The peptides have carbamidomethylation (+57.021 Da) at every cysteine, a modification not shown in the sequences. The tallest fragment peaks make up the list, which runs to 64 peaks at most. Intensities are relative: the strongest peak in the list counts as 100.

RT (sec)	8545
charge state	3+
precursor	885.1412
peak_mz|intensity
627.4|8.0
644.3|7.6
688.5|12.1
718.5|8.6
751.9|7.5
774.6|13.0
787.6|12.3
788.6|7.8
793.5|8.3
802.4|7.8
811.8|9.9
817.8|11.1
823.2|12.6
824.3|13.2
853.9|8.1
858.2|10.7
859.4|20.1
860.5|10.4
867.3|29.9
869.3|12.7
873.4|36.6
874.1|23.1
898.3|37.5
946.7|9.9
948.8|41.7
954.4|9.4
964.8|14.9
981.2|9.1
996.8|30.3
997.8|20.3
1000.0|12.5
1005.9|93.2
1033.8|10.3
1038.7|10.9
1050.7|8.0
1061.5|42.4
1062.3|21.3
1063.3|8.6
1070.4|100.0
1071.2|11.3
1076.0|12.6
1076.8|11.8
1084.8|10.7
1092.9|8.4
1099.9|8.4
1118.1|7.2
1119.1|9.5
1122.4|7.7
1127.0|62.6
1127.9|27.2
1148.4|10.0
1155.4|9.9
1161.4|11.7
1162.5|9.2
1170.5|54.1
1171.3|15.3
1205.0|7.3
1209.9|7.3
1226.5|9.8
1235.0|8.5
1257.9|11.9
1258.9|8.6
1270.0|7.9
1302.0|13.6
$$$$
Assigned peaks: b10 or y21 2+ at 1070.4 | y20 2+ at 1005.9 | y22 2+ at 1127.0 | y23 2+ at 1170.5 | y19 2+ at 948.8 | y18 2+ at 898.3 | b19 2+ or y20-H2O 2+ at 996.8 | b8 at 859.4 | b8 iso1 at 860.5 | y8 at 718.5 | y24 2+ at 1235.0 | b6-NH3 at 627.4
Best candidate: ANESLENTPNLLAVLKEVGVVDSGGK - 90%
Precursor error: +1.8 ppm | Explained intensity: 42% | Cleavages seen: 7 of 25 | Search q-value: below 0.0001 | Protein: Uncharacterized protein SAV1226 (SAV1226, Q99UP2) | Order taken from the database: A1-N2, L5-E6, P9-V18, G19-K26

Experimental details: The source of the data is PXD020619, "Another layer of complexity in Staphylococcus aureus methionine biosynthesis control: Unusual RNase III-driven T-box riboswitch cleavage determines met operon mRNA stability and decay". The sample was obtained from Staphylococcus aureus subsp. aureus str. Newman. The sample: strain: Newman; material: cells; medium: chemically defined medium without methionine; treatment: methionine addition after methionine deprivation; dose: 10 mM methionine; time: 240 min after methionine addition; method: Orbitrap Elite, label-free. Peptides were produced with trypsin as the protease. For these spectra the fragmentation method was CID. Fragment tolerance: 0.5 m/z.